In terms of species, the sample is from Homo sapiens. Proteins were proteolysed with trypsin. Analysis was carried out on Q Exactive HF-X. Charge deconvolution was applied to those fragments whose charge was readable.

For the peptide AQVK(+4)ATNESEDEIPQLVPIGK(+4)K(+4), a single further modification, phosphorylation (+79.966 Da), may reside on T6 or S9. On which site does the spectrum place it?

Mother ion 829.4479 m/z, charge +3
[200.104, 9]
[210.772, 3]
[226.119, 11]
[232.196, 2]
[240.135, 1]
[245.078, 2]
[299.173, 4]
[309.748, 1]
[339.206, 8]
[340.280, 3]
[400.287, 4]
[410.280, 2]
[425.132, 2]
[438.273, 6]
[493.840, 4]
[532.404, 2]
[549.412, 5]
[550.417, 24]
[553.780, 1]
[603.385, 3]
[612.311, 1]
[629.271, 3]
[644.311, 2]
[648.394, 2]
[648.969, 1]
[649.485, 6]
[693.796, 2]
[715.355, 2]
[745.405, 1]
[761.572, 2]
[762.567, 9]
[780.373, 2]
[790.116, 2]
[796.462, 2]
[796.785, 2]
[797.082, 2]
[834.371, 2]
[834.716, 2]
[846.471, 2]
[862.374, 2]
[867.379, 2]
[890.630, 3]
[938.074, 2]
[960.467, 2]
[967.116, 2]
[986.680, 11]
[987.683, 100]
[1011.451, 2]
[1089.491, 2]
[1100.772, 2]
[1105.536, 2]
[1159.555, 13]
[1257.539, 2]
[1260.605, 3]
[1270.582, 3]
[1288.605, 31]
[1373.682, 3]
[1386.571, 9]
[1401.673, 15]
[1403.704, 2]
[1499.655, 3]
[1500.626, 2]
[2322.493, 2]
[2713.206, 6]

AQVK(+4)ATNES(ph)EDEIPQLVPIGK(+4)K(+4), modified at S9. Fits S9, not T6: b6 at 603.385 and b8 at 846.471.

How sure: 98%
Labelled peaks:
987.683  y9
1288.605  b12-H3PO4
550.417  y5
1401.673  b13-H3PO4
1159.555  b11-H3PO4
226.119  PQ internal
1386.571  b12
762.567  y7
200.104  b2
339.206  IPQ internal
649.485  y6
438.273  PQLV internal
400.287  PIGK(+4) internal
299.173  b3
629.271  b11++
890.630  y8
1499.655  b13
603.385  b6
340.280  y3
960.467  b17-NH3++
245.078  ED internal
1100.772  y10
693.796  b12++
796.785  p-H3PO4+++
846.471  b8
1257.539  b11
232.196  VK(+4) internal